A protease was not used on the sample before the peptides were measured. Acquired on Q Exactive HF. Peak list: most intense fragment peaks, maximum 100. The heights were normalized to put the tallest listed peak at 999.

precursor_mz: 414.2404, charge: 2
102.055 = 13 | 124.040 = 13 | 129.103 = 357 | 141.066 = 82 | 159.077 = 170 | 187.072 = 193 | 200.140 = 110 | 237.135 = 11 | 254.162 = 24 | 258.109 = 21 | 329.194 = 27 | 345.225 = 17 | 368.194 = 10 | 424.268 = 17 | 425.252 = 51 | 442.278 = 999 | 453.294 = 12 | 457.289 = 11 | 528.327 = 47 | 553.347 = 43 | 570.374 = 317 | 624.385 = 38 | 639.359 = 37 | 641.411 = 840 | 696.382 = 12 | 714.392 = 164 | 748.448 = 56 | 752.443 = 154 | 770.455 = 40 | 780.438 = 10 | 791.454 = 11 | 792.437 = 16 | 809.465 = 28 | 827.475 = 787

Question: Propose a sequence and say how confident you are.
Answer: {"GEAKPRGL": "99%"}

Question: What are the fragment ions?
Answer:
* 102.055 = imm. E
* 159.077 = a2
* 187.072 = b2
* 200.140 = internal AK
* 254.162 = internal PR
* 258.109 = b3
* 345.225 = y3
* 368.194 = b4-H2O
* 424.268 = y4-H2O
* 425.252 = y4-NH3
* 442.278 = y4
* 453.294 = internal AKPR
* 553.347 = y5-NH3
* 570.374 = y5
* 624.385 = y6-NH3
* 639.359 = b6
* 641.411 = y6
* 696.382 = b7
* 752.443 = y7-H2O
* 770.455 = y7
* 827.475 = precursor